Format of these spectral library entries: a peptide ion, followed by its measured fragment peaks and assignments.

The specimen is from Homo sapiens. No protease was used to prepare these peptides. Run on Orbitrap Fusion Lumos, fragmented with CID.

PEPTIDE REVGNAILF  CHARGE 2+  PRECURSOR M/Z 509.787
151.08	18
151.09	19
166.09	130 [y1]
170.05	24
178.26	64
182.08	19
188.07	38
201.12	16
203.10	63
205.10	36
217.08	16
231.10	178
279.17	451 [y2]
292.13	23
302.13	108
329.18	17
347.19	57
357.18	21
362.19	21 [b7-NH3²⁺]
363.17	16
370.71	122 [b7²⁺]
387.22	46
392.25	32 [y3]
404.74	47
409.73	26
413.25	62
415.22	83
418.24	37 [b8-H2O²⁺]
418.73	320 [b8-NH3²⁺]
427.25	687 [b8²⁺]
431.21	29
443.76	38
452.74	25
469.19	16
478.19	60
478.27	20
486.78	18
491.11	32
491.26	88
491.77	28
492.06	18
492.11	21
528.30	36
556.28	25 [b5]
604.28	29
604.35	264
627.32	103 [b6]
643.35	17
662.39	21
673.30	126
676.34	24
717.43	109
723.38	26 [b7-NH3]
727.43	36
740.41	999 [b7]
769.49	17
774.37	25
775.47	17
785.41	27
788.47	451
807.43	29
814.47	85
853.49	460 [b8]
861.42	17
Probability: 99%

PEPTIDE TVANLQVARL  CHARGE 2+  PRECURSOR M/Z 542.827
151.08	127
173.13	107 [a2]
178.26	281
199.18	68
201.12	89 [b2]
227.17	53
251.07	89
253.12	96
259.09	140
269.11	74
288.20	146 [y2]
329.15	100
352.11	166
359.24	174 [y3]
362.17	48
372.18	59
376.26	749
425.23	56
430.14	999
442.77	51 [y8²⁺]
451.74	116
458.31	109 [y4]
459.76	54
460.21	52
463.28	59
468.27	45 [b9-H2O²⁺]
468.77	167 [b9-NH3²⁺]
469.20	65
477.28	323 [b9²⁺]
477.74	56
478.20	128
482.26	57 [b5-NH3]
491.74	52
494.25	57
499.29	99 [b5]
510.79	67
512.27	45
515.23	127
518.21	65
520.27	64
524.20	71
524.24	45
524.32	51
525.27	125
566.21	60
586.37	232 [y5]
699.45	77 [y6]
701.33	50
732.30	120
759.44	55
780.43	55 [b8-NH3]
813.49	68 [y7]
815.34	61
817.46	83
833.35	65
833.45	195
843.31	97
849.46	50
859.39	520
864.46	51
880.34	54
883.33	47
884.53	430 [y8]
920.49	101
Probability: 99%

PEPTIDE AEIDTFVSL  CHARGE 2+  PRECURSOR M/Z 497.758
151.08	44
151.09	280
168.07	153
178.26	351
178.27	280
184.07	34
186.09	38
187.11	43
199.17	41
201.12	38 [y2-H2O]
219.13	531 [y2]
239.15	183
288.13	90
313.15	543
318.20	326 [y3]
333.16	664
335.18	101
352.72	131
357.19	123
393.19	39
398.25	148
401.20	38
405.28	42
429.20	91 [b4]
432.21	107
435.20	47
436.25	51
436.75	89
452.11	48
454.22	129
461.14	45
461.22	46
463.20	290
463.25	124
464.34	49
465.23	39
465.27	805 [y4]
465.73	41
476.24	985
476.30	38
479.19	303
479.23	171
479.26	35
479.55	38
479.75	415
479.95	36
480.07	133
480.19	601
480.23	370
480.28	914
481.21	260
481.37	137
512.24	51 [b5-H2O]
530.25	812 [b5]
566.32	78 [y5]
659.30	41 [b6-H2O]
677.31	501 [b6]
681.35	37 [y6]
758.37	203 [b7-H2O]
776.38	999 [b7]
826.43	42
827.44	46
845.40	95 [b8-H2O]
863.42	262 [b8]
Probability: 99%